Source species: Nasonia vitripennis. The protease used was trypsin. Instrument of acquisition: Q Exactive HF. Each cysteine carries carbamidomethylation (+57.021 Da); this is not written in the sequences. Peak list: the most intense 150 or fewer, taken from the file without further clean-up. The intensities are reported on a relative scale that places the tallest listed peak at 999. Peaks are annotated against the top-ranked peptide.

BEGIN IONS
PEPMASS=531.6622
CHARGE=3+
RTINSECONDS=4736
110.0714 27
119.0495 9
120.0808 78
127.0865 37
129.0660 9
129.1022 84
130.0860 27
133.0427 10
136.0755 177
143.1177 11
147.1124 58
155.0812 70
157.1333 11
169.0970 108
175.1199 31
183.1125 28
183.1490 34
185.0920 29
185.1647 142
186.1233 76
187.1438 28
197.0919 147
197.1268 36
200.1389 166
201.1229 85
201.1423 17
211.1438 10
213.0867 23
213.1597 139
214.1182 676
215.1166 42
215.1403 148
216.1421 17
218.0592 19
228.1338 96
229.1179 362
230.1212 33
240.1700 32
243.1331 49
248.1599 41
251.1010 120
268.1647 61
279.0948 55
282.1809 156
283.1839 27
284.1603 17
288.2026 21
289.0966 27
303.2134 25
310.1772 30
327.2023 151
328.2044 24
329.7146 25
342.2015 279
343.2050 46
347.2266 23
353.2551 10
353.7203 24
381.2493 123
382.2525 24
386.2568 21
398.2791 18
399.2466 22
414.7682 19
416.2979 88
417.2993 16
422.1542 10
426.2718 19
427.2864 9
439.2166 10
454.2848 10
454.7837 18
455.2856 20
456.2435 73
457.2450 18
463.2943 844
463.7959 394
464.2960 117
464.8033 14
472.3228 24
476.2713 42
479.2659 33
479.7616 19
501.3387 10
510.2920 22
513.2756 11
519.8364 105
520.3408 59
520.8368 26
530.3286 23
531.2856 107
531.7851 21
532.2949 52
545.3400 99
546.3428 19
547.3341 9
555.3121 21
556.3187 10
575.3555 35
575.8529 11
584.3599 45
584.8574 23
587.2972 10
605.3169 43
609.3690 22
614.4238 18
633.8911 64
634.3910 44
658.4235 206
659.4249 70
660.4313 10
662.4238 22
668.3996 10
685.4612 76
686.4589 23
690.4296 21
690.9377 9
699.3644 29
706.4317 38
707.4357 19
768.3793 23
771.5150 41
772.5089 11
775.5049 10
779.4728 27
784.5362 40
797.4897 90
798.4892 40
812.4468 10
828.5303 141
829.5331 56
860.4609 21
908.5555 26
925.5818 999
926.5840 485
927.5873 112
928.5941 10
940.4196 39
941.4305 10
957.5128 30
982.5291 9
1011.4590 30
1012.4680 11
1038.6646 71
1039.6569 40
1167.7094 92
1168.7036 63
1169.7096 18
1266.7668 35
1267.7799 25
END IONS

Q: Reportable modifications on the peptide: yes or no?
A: Nope.

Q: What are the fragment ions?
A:
| m/z | ion |
|---|---|
| 147.1124 | y1 +K |
| 303.2134 | y2 +R |
| 416.2979 | y3 +I |
| 545.3400 | y4 +E |
| 658.4235 | y5 +L |
| 329.7146 | y5²⁺ |
| 771.5150 | y6 +I |
| 386.2568 | y6²⁺ |
| 828.5303 | y7 +G |
| 414.7682 | y7²⁺ |
| 925.5818 | y8 +P |
| 463.2943 | y8²⁺ |
| 1038.6646 | y9 +I |
| 519.8364 | y9²⁺ |
| 1167.7094 | y10 +E |
| 584.3599 | y10²⁺ |
| 1266.7668 | y11 +V |
| 633.8911 | y11²⁺ |
| 690.4296 | y12²⁺ +I |
| 214.1182 | b2 +VN |
| 327.2023 | b3 +I |
| 426.2718 | b4 +V |
| 555.3121 | b5 +E |
| 668.3996 | b6 +I |
| 129.1022 | y1-H2O |
| 130.0860 | y1-NH3 |
| 200.1389 | y3-NH3²⁺ |
| 908.5555 | y8-NH3 |
| 454.2848 | y8-H2O²⁺ |
| 454.7837 | y8-NH3²⁺ |
| 575.3555 | y10-H2O²⁺ |
| 197.0919 | b2-NH3 |
| 310.1772 | b3-NH3 |
| 186.1233 | a2 |
| 127.0865 | internal-PG-CO |
| 155.0812 | internal-PG |
| 183.1490 | internal-IP-CO |
| 185.1647 | internal-IV-CO |
| 201.1229 | internal-VE-CO |
| 211.1438 | internal-IP |
| 213.1597 | internal-IV |
| 215.1403 | internal-EI-CO |
| 228.1338 | internal-NI |
| 229.1179 | internal-VE |
| 243.1331 | internal-EI |
| 268.1647 | internal-IPG |
| 342.2015 | internal-IVE |
| 381.2493 | internal-IPGI |
| 455.2856 | internal-IVEI |
| 456.2435 | internal-NIVE |
| 510.2920 | internal-PGILE |
| 216.1421 | internal-EI-CO+i |
| 230.1212 | internal-VE+i |
| 328.2044 | b3+i |
| 343.2050 | internal-IVE+i |
| 382.2525 | internal-IPGI+i |
| 417.2993 | y3+i |
| 457.2450 | internal-NIVE+i |
| 463.7959 | y8²⁺+i |
| 464.2960 | y8²⁺+2i |
| 520.3408 | y9²⁺+i |
| 546.3428 | y4+i |
| 556.3187 | b5+i |
| 575.8529 | y10-H2O²⁺+i |
| 584.8574 | y10²⁺+i |
| 634.3910 | y11²⁺+i |
| 659.4249 | y5+i |
| 660.4313 | y5+2i |
| 690.9377 | y12²⁺+i |
| 829.5331 | y7+i |
| 926.5840 | y8+i |
| 927.5873 | y8+2i |
| 928.5941 | y8+3i |
| 1168.7036 | y10+i |
| 1169.7096 | y10+2i |
| 1267.7799 | y11+i |

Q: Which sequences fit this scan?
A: VNIVEIPGILEIRK (secure)

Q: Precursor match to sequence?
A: We calculate m/z 531.6627, so the error is -0.9 ppm.

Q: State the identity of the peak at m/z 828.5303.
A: m/z 828.5303 is y7: the last 7 residues (GILEIRK), charge 1+.

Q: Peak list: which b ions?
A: b2, b3, b4, b5 and b6.